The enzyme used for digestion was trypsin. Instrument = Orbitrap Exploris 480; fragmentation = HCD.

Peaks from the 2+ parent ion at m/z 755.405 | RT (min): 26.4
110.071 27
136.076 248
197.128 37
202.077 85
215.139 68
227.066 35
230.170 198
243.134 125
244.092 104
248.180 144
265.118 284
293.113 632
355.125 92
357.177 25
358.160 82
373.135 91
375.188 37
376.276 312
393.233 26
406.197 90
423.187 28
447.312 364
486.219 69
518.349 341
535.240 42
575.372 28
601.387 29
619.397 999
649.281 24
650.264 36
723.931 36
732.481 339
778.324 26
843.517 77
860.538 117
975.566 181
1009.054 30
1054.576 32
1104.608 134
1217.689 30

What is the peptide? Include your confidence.
1. YEIEDQITAAK[TMT6plex]	99%

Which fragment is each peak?
136.076: immonium Y | 197.128: int IT-H2O | 215.139: int IT | 230.170: whole tag | 243.134: int EI | 244.092: int DQ | 265.118: a2 | 293.113: b2 | 355.125: int EDQ-H2O | 357.177: int DQI | 358.160: int IED | 373.135: int EDQ | 376.276: y1 | 406.197: b3 | 447.312: y2 | 486.219: int IEDQ | 518.349: y3 | 535.240: b4 | 601.387: y4-H2O | 619.397: y4 | 650.264: b5 | 732.481: y5 | 778.324: b6 | 843.517: y6-NH3 | 860.538: y6 | 975.566: y7 | 1104.608: y8 | 1217.689: y9

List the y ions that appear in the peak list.
y1, y2, y3, y4, y5, y6, y7, y8 and y9.

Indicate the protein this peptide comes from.
Peptidase S9 (AOB46_16270, A0A0N0ZUJ4, Chryseobacterium indologenes), residues 550 to 560 (shared; other genes: 2).